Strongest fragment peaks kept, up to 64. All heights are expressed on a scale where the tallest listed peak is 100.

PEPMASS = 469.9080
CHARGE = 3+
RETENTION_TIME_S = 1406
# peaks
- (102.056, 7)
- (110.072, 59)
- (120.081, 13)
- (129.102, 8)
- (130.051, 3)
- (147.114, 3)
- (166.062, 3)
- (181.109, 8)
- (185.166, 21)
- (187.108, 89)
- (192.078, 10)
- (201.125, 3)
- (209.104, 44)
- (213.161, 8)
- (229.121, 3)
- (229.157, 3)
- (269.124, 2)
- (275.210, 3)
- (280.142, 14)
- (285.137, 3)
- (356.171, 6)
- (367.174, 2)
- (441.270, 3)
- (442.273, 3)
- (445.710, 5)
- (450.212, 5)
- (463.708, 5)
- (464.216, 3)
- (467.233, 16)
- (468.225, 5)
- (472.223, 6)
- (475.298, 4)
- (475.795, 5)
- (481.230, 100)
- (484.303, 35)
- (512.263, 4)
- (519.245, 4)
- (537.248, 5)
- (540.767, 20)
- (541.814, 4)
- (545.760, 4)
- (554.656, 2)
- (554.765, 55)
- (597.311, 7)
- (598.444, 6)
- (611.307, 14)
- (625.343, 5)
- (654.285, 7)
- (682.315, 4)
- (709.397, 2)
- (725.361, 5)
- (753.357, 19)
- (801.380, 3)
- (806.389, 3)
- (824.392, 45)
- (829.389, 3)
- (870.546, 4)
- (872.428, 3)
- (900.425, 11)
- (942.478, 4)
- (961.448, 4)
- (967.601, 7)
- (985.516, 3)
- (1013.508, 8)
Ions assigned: y2 +PA = 187.108 | b2 +AH = 209.104 | b3 +A = 280.142 | b4 +S = 367.174 | b5 +T = 468.225 | b7 +EG = 654.285 | b8 +V = 753.357 | b9 +A = 824.392 | b10 +H = 961.448 | b10++ = 481.230 | b11++ +F = 554.765 | b12++ +L = 611.307 | y10-H2O++ = 512.263 | b5-H2O = 450.212 | b9-H2O = 806.389 | b10-H2O++ = 472.223 | b11-H2O++ = 545.760 | a2 = 181.109 | a8 = 725.361 | int HF = 285.137 | int AHF = 356.171 | imm E = 102.056 | imm H = 110.072 | imm F = 120.081
What it could be:
  AHASTEGVAHFLPA	99%
Molecular formula: C63H94N18O19 | Calculated mass: 1406.6943 Da | Bond coverage: 10 of 13 | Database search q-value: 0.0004 | Neutral mass: 1406.702 Da | Specificity: one end was not made by the enzyme | Residues whose order the peaks leave open: A1-H2, E6-G7, P13-A14

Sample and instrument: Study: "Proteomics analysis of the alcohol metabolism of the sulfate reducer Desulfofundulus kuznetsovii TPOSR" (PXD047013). Sampled organism(s): Desulfofundulus sp. TPOSR. Conditions of this sample: strain: TPOSR (DSM 110707); genome: GCF_011393055.1; material: cells; time: mid-exponential phase. Proteolysis was carried out with trypsin. Setup: Orbitrap Exploris 480, HCD.